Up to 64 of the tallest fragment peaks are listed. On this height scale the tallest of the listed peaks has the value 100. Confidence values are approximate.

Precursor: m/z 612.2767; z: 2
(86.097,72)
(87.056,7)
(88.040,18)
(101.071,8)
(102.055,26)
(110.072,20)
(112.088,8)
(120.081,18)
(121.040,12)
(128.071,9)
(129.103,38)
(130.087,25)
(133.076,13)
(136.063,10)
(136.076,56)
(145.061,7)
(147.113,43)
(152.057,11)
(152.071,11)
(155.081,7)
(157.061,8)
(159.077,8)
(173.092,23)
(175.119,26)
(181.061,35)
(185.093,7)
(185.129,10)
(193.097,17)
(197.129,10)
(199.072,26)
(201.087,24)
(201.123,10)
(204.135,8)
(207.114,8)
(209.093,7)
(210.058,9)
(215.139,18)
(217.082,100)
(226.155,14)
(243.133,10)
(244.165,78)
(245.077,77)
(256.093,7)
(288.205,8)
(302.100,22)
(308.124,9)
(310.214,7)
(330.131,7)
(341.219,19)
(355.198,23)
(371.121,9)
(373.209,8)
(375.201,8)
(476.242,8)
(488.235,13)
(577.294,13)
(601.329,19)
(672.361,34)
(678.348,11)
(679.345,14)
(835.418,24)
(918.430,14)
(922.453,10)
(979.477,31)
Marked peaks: 147.11 is y1+ +K, 244.17 is y2+ +P, 373.21 is y3+ +E, 488.24 is y4+ +D, 672.36 is y6+ +AL, 835.42 is y7+ +Y, 922.45 is y8+ +S, 979.48 is y9+ +G, 245.08 is b2+ +DE, 302.10 is b3+ +G, 129.10 is y1-H2O+, 130.09 is y1-NH3+, 226.16 is y2-H2O+, 355.20 is y3-H2O+, 371.12 is b4-H2O+, 88.04 is a1+, 217.08 is a2+, 145.06 is int. GS, 185.13 is int. AL, 308.12 is int. GSY, 86.10 is immonium L/I, 102.06 is immonium E, 136.08 is immonium Y
Match: DEGSYALDEPK
Chance of being right: 99%
Could also be: n/a
Modified residues: none; Formula: C52H78N12O22; Precursor error: +2.8 ppm; Share of listed intensity explained: 59%; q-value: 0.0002; Source protein: Probable syndecan (sdn-1, P50605); Precursor neutral mass: 1222.539 Da; Stretches of unproven order: D1-E2, A6-L7

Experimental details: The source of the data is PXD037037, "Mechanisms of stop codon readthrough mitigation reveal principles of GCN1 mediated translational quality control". Species in the dataset: Caenorhabditis elegans and Homo sapiens. Digested with trypsin. The mass spectrometer used was Q Exactive HF, with HCD as the fragmentation method.